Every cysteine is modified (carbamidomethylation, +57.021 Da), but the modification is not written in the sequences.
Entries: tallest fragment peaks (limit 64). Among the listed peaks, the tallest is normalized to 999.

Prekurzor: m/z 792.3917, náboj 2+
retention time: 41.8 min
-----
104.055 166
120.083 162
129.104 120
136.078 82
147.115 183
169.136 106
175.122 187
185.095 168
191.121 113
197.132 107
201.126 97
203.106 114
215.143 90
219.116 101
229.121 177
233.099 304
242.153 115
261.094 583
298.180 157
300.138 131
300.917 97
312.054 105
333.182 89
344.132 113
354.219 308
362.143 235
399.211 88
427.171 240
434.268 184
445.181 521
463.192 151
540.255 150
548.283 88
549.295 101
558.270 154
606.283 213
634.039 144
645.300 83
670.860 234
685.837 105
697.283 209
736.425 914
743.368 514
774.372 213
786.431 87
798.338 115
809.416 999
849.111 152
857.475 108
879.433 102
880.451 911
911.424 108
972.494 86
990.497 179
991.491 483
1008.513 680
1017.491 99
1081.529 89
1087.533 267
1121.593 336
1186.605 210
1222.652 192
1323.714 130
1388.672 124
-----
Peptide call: METTIQAPYDSTVK (fairly high)
Chemical formula: C68H110N16O25S; Calculated monoisotopic mass: 1582.7549 Da; Precursor error: +8.8 ppm; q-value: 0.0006; Order not fixed by the main ion series: M1-E2, P8-Y9, S11-V13
Interpreted peaks: 147.115: y(1)+ +K; 434.268: y(4)+ +STV; 549.295: y(5)+ +D; 809.416: y(7)+ +PY; 880.451: y(8)+ +A; 1008.513: y(9)+ +Q; 1121.593: y(10)+ +I; 1222.652: y(11)+ +T; 261.094: b(2)+ +ME; 362.143: b(3)+ +T; 463.192: b(4)+ +T; 129.104: y(1)-H2O+; 990.497: y(9)-H2O+; 991.491: y(9)-NH3+; 344.132: b(3)-H2O+; 445.181: b(4)-H2O+; 558.270: b(5)-H2O+; 1017.491: b(9)-H2O+; 233.099: a(2)+; 185.095: internal-TT-H2O; 197.132: internal-TI-H2O; 201.126: internal-TV; 203.106: internal-TT; 215.143: internal-TI; 242.153: internal-IQ; 104.055: M immonium; 136.078: Y immonium

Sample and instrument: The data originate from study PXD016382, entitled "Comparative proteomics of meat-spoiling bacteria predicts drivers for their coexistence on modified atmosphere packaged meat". Sample conditions: material: bacterial cells; medium: meat simulation medium; time: exponential growth phase. The protease here was trypsin. The measurements used Q Exactive HF-X as the mass spectrometer and HCD for fragmentation.